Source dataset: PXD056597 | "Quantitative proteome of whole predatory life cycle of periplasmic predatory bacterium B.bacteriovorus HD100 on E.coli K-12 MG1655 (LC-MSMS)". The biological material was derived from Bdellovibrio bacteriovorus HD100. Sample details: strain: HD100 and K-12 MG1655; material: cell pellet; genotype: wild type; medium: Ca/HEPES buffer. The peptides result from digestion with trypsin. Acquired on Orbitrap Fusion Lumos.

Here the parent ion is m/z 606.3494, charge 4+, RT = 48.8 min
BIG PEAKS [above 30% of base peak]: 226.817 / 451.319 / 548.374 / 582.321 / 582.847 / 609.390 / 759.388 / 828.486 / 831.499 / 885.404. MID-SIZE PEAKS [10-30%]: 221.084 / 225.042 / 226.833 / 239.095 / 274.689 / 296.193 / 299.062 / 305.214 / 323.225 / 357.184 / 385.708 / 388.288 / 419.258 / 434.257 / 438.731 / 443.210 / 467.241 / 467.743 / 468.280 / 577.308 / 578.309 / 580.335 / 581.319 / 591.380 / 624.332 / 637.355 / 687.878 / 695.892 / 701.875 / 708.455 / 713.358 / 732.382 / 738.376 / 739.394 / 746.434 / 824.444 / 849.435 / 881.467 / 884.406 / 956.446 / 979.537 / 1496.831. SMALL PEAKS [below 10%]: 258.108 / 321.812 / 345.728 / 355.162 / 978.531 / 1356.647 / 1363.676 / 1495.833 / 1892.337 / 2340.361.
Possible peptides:
1) [TMTpro]-NPTDK[TMTpro]PEQENIPK[TMTpro], confident
Molecular formula: C88[13C]21H179N21[15N]6O33
Theoretical neutral mass: 2421.3685 Da
Precursor error: -0.0 ppm
Explained intensity: 31%
Protein match: Uncharacterized protein (Bd2293, Q6MKT9)
Location: 127-139
Taxon: Bdellovibrio bacteriovorus
Neutral mass: 2421.368 Da
Stretches of unproven order: P2-D4, Q8-E9
Identified fragments: y2 2+ at 274.69, cleaved tag at 305.21, int(PEQ) at 355.16, b1 at 419.26, y1 at 451.32, y2 at 548.37, y7 2+ at 581.32, b5 2+ at 582.85, b7 2+ at 695.89, b4 at 732.38, int(PTDK[TMTpro]) at 746.43, b9 2+ at 824.44, b10 2+ at 881.47